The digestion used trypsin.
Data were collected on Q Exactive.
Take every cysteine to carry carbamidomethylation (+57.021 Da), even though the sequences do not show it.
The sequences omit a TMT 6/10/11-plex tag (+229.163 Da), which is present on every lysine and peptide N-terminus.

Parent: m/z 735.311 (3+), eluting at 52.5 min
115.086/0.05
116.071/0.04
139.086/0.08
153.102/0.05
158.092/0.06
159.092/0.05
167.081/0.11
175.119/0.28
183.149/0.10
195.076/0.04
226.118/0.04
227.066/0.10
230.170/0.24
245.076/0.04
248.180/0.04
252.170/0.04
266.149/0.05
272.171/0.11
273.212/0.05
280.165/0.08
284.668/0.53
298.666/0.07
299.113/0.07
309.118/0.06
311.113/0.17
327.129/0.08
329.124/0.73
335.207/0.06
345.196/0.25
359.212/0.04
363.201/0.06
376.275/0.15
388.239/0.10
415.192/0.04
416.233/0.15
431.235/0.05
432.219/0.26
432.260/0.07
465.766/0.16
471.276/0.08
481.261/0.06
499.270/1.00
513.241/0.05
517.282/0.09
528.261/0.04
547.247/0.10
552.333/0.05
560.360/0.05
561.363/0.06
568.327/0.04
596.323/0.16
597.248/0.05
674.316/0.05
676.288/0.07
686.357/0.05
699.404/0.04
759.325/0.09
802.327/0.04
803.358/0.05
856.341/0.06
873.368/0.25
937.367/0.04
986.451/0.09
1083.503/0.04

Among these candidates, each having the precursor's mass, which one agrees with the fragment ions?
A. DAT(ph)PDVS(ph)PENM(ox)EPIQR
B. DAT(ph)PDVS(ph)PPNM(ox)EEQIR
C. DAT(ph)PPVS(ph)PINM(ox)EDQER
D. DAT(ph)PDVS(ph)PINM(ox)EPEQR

It's C: DAT(ph)PPVS(ph)PINM(ox)EDQER.

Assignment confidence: 0.99
Marked peaks:
- y1+, 175.12
- y3+, 432.22
- y4+, 547.25
- y5+, 676.29
- y7+, 937.37
- b1+, 345.20
- b2+, 416.23
- b3+, 597.25
- y1-NH3+, 158.09
- y3-NH3+, 415.19
- y6-CH4SO+, 759.33
- y7-CH4SO+, 873.37
- y8-CH4SO+, 986.45
- y9-CH4SO+, 1083.50
- b3-H3PO4+, 499.27
- b4-H3PO4+, 596.32
- a2+, 388.24
- whole tag, 230.17